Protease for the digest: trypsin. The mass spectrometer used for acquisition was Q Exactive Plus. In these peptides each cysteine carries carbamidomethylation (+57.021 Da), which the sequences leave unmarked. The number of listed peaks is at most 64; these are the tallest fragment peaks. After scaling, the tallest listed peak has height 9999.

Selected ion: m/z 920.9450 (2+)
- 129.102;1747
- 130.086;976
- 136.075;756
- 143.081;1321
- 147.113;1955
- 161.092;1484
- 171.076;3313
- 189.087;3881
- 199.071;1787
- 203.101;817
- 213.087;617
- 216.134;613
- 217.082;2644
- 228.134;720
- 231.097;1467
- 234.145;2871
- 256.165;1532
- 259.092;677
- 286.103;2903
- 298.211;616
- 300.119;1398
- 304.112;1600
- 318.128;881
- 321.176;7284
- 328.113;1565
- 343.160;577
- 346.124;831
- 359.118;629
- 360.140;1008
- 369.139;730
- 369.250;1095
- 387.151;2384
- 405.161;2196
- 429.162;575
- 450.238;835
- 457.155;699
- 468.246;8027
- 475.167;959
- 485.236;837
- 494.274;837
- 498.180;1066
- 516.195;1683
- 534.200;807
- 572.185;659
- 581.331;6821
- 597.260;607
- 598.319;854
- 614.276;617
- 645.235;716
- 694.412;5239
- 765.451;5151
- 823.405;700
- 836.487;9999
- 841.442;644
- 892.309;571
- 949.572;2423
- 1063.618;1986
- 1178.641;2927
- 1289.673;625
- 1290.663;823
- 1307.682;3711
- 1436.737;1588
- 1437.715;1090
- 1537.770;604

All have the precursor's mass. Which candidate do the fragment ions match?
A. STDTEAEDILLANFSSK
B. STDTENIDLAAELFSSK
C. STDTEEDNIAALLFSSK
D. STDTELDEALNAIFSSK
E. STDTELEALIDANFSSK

STDTEEDNIAALLFSSK, choice C. Count of matched b and y ions: 11 for A, 12 for B, 19 for C, 12 for D and 11 for E.

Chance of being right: 0.99
Assignments:
129.102 → y1-H2O
130.086 → y1-NH3
143.081 → int. AA
147.113 → y1
161.092 → a2
171.076 → b2-H2O
189.087 → b2
199.071 → int. TD-H2O
203.101 → int. TE-CO
213.087 → int. TE-H2O
216.134 → y2-H2O
217.082 → int. TD
228.134 → int. NI
231.097 → int. TE
234.145 → y2
256.165 → int. IAA
259.092 → int. EE
286.103 → b3-H2O
298.211 → int. ALL
300.119 → int. TDT-H2O
304.112 → b3
318.128 → int. TDT
321.176 → y3
328.113 → int. DTE-H2O
343.160 → int. DNI
346.124 → int. DTE
359.118 → int. EDN
360.140 → int. TEE
369.250 → int. IAAL
387.151 → b4-H2O
405.161 → b4
450.238 → y4-H2O
468.246 → y4
475.167 → int. DTEE
516.195 → b5-H2O
534.200 → b5
581.331 → y5
645.235 → b6-H2O
694.412 → y6
765.451 → y7
836.487 → y8
892.309 → b8
949.572 → y9
1063.618 → y10
1178.641 → y11
1289.673 → y12-H2O
1290.663 → y12-NH3
1307.682 → y12
1436.737 → y13
1537.770 → y14